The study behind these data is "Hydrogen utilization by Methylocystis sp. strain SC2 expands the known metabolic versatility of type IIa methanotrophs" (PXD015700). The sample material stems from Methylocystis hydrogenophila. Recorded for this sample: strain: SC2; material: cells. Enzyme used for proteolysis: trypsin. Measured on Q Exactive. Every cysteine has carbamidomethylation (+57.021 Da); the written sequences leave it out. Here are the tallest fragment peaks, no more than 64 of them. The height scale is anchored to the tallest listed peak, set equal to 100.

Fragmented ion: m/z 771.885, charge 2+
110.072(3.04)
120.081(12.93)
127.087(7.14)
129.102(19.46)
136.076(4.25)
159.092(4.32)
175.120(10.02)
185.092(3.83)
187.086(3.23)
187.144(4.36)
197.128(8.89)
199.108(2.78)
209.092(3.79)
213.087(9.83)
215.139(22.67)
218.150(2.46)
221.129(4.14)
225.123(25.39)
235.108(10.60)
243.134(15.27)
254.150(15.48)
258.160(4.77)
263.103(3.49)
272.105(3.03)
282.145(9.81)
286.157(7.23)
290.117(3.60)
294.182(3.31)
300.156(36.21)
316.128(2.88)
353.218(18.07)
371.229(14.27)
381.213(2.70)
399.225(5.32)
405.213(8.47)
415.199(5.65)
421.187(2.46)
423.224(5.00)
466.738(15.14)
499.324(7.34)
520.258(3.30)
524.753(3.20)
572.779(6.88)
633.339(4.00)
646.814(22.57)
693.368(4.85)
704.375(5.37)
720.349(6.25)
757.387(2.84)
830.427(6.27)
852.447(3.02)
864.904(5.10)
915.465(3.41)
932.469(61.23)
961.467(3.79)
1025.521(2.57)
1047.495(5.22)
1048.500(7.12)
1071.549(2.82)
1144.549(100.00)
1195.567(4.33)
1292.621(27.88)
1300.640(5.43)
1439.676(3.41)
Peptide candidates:
  ELGVPDPMALVMDR - very strong
Modifications: none; Intensity explained: 59%; Bonds covered: 10 of 13; Precursor neutral mass: 1541.755 Da; Order not fixed by the main ion series: E1-L2, P7-M8, M12-D13
Fragment ions: y1 at 175.120; internal PD-CO at 185.092; internal VP at 197.128; internal PD at 213.087; a2 at 215.139; b2-H2O at 225.123; b2 at 243.134; internal GVP at 254.150; b3-H2O at 282.145; b3 at 300.156; a4 at 371.229; b4-H2O at 381.213; b4 at 399.225; y3 at 421.187; y8++ at 466.738; y4 at 520.258; y10++ at 572.779; y5 at 633.339; y6 at 704.375; y8 at 932.469; y9 at 1047.495; y10 at 1144.549; y12 at 1300.640
Probable co-eluting peptide: EPLTFGMTFPFSMHNYQLR (3+, m/z 772.70): y5 at 693.368; y6 at 830.427; y7 at 961.467; y8 at 1048.500; y9 at 1195.567; y10 at 1292.621